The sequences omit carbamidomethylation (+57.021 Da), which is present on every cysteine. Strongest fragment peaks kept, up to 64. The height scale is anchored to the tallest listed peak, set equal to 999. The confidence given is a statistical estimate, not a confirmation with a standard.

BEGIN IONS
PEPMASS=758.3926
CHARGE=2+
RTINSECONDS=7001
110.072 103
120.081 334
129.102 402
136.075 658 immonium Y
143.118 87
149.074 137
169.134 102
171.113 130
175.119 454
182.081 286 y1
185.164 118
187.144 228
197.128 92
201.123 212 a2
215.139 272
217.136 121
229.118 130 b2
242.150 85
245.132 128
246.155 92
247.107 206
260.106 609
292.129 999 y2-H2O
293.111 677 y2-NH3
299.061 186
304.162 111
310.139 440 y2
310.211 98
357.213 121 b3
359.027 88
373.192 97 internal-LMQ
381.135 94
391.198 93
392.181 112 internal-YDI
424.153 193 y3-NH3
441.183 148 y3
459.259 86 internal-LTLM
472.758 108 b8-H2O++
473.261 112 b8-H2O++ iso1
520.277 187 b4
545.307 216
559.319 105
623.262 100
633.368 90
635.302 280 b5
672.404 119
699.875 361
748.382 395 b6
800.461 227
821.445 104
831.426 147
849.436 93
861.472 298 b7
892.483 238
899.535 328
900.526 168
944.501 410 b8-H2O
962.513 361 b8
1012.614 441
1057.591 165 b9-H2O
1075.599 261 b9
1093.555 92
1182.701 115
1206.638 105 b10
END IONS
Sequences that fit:
1) LDKYDILTLMQY | 0.99
Formula: C70H110N14O21S
Theoretical neutral mass: 1514.7691 Da
Precursor error: +1.0 ppm
Matched intensity: 48%
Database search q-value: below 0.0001
Protein: Adenine phosphoribosyltransferase (apt, A0ABM5LZE5)
Position in protein: 159-170
Observed mass: 1514.771 Da

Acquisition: Sampled organism(s): Bacillus atrophaeus ATCC 9372. Recorded for this sample: strain: ATCC 9372; material: spores; extract: SDS-PAGE single band, trypsin digest. enzyme=trypsin. Source instrument: Q Exactive HF.